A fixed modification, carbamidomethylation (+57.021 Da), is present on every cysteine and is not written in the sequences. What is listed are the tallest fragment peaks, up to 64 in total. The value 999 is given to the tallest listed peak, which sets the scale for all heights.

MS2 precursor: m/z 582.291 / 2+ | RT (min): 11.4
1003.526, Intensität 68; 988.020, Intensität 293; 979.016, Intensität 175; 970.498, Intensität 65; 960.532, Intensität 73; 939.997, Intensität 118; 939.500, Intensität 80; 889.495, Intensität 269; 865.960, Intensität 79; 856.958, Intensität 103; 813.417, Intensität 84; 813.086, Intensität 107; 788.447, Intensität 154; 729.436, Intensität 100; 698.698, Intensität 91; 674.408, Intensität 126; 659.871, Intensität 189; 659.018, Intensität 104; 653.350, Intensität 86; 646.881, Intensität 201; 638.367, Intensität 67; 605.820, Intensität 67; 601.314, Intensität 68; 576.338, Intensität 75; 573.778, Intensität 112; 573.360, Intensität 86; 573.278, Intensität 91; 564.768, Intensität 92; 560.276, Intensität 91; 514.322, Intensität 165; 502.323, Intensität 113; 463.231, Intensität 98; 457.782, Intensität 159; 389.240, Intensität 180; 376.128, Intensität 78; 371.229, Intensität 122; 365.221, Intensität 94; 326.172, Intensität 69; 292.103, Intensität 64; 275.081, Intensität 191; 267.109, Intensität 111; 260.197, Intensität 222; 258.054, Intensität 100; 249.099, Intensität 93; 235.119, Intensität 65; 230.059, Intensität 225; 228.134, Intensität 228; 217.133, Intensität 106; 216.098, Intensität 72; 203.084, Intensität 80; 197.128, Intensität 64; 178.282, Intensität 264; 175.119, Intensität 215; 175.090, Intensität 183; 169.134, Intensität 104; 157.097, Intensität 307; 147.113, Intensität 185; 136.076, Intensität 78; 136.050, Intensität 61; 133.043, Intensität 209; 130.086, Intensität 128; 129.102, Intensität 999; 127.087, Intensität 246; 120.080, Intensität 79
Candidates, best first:
#1 CNTNTAIELK | almost certain
Mods: only the fixed ones
Elemental formula: C47H82N14O18S
Monoisotopic mass: 1162.5652 Da
Bond coverage: 8 of 9
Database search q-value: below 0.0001
Taxon: Mus musculus
Observed mass: 1162.567 Da
Peak identities: 129.102 (y1-H2O), 130.086 (y1-NH3), 133.043 (a1), 147.113 (y1), 258.054 (b2-NH3), 260.197 (y2), 275.081 (b2), 371.229 (y3-H2O), 376.128 (b3), 389.240 (y3), 502.323 (y4), 573.360 (y5), 573.778 (precursor-NH3++), 674.408 (y6), 788.447 (y7), 889.495 (y8)

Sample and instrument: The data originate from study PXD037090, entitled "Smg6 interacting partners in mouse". Organism(s): Mus musculus. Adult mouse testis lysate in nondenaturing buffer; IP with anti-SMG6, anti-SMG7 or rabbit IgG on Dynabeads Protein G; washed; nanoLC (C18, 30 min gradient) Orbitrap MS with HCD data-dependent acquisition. Peptides were produced with trypsin as the protease. Instrument: LTQ Orbitrap Elite (fragmentation by HCD).